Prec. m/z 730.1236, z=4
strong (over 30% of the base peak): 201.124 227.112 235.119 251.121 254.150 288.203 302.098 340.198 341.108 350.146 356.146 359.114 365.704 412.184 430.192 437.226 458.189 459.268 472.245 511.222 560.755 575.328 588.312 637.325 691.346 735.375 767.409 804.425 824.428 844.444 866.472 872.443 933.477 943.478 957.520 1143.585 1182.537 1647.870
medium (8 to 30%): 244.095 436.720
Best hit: DGEGVVTAADIELPHDVEIINPGHVIAH, probability 0.90
Molecular formula: C128H201N35O43
Error: +1.2 ppm
Protein match: DNA-directed RNA polymerase subunit alpha (rpoA, Q1LI63)
Order not shown by the fragments: D1-E3, V6-L13, P14-I19, P22-V25, A27-H28
Peaks accounted for: 227.11 is y2; 244.10 is internal GEG; 302.10 is b3; 340.20 is y3; 341.11 is b4-H2O; 350.15 is internal PHD; 359.11 is b4; 365.70 is y7++; 430.19 is a5; 458.19 is b5; 575.33 is internal PGHVIA; 691.35 is internal PHDVEI; 767.41 is y14-NH3++; 824.43 is y15++; 844.44 is y8; 957.52 is y9; 1647.87 is y15

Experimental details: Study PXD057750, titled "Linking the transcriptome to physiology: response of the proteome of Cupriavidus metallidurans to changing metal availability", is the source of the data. The origin of the sample is Cupriavidus metallidurans CH34. Experimental condition: medium: Tris-buffered mineral salt medium with sodium gluconate. Enzyme used for proteolysis: trypsin. Spectra were acquired by HCD fragmentation; the instrument was Orbitrap Exploris 480.